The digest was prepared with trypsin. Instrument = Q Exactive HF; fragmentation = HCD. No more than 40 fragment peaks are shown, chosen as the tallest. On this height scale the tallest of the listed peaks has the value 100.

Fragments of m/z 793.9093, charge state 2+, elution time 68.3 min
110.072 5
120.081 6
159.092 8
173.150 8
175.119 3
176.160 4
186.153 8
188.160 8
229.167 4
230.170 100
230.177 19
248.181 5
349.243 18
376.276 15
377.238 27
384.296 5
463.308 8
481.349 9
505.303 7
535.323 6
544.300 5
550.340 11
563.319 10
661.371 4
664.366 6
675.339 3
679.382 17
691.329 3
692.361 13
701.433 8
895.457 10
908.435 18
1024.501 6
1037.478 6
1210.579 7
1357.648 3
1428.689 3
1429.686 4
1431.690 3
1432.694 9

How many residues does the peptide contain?
9 amino acid residues.

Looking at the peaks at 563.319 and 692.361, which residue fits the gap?
The match is glutamate (E): gap 129.042, residue mass 129.043.

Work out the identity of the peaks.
{"376.28": "y1", "463.31": "y2", "550.34": "y3", "679.38": "y4", "895.46": "y6", "1024.50": "y7", "1210.58": "y8", "377.24": "b1", "563.32": "b2", "692.36": "b3", "908.44": "b5", "1037.48": "b6", "661.37": "y4-H2O", "349.24": "a1", "535.32": "a2", "664.37": "a3", "120.08": "imm F", "159.09": "imm W", "230.17": "tag ion"}

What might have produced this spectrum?
[+229.1629]-FWETDESSK[+229.1629]
Estimated probability: 0.99

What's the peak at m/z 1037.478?
Peak m/z 1037.478 -> b6: the first 6 residues (FWETDE), charge 1+.

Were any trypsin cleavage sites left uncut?
Missed cleavages: none.

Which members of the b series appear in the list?
b1, b2, b3, b5 and b6.